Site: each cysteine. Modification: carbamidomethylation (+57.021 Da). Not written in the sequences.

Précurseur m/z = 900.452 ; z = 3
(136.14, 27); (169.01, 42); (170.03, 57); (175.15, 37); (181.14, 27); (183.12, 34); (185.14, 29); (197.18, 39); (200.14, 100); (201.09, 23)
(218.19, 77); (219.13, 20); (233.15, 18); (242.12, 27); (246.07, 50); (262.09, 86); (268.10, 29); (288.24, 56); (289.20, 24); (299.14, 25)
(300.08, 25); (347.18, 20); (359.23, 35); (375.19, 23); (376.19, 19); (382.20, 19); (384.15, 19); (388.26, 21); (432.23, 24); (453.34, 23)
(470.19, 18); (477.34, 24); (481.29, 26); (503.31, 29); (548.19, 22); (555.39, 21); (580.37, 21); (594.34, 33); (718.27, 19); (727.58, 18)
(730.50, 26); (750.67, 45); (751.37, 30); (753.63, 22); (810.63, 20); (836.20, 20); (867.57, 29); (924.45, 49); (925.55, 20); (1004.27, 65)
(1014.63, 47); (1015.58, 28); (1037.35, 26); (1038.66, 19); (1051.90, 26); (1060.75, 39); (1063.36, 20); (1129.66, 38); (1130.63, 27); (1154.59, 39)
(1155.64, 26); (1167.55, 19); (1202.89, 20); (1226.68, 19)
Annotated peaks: 175.15 (y1+), 432.23 (y3+), 503.31 (y4+), 730.50 (y6+), 867.57 (y7+), 924.45 (y8+), 718.27 (y12++), 753.63 (y13++), 1004.27 (y18++), 1060.75 (y19++), 1167.55 (y21++), 1202.89 (y22++), 197.18 (b2+), 481.29 (b5+), 580.37 (b6+), 750.67 (b15++), 453.34 (a5+), 136.14 (immonium Y), 925.55 (y8+ isotope)
Best candidate: VPVANVLGEEGEAFSYLGHNLAQER
Estimated confidence: 0.99
Modified residues: none
Share of listed intensity explained: 29%
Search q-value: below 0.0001
Protein's organism: Mycolicibacterium smegmatis
Observed mass: 2698.334 Da
Order not fixed by the main ion series: V1-P2, G8-E12, F14-S15, Y16-L17, N20-L21, Q23-E24

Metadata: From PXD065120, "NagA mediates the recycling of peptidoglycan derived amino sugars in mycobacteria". Origin (species): Mycolicibacterium smegmatis. Sample conditions: material: whole cells; medium: Middlebrook 7H9; time: mid-exponential phase (OD600 0.8); genotype: wild type. The sample was digested using trypsin. Data acquired on Orbitrap Fusion. MS2 resolution: low (0.5 m/z tolerance).